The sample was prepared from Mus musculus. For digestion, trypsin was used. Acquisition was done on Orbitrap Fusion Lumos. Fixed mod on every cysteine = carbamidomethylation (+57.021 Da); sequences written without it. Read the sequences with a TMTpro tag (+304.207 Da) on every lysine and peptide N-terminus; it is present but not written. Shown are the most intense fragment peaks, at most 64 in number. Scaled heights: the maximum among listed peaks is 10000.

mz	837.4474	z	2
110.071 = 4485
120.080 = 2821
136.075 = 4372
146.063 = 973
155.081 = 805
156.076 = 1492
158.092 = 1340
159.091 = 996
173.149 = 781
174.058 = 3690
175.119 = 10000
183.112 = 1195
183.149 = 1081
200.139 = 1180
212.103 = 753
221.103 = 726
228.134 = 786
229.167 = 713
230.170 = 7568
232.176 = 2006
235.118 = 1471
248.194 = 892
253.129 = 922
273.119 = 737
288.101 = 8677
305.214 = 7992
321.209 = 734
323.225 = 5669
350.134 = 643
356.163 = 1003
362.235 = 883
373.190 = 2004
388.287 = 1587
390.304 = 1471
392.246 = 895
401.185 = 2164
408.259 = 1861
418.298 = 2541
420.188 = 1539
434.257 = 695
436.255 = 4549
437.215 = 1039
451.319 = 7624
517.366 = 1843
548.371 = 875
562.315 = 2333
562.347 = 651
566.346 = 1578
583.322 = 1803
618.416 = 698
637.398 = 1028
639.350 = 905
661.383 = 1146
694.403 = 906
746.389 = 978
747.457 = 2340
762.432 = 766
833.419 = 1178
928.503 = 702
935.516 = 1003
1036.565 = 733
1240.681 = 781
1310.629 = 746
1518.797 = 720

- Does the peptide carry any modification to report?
  No, none to report.

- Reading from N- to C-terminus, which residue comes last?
  It is lysine (K).

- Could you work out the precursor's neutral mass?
  1672.880 Da, obtained as 2 × (m/z − 1.00728).

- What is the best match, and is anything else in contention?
  MFYSFQDK
Confidence: 0.99

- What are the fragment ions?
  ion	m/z
y1+	451.32
y2+	566.35
y3+	694.40
y5+	928.50
b1+	436.26
b2+	583.32
b3+	746.39
b4+	833.42
a1+	408.26
imm F	120.08
imm Y	136.08
cleaved tag	305.21

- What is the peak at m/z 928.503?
  Ion y5+ is the peak at m/z 928.503: the last 5 residues (SFQDK), charge 1+.

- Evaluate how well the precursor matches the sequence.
  By calculation the m/z is 837.4463, which means an error of +1.3 ppm.

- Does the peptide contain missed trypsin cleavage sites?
  Zero.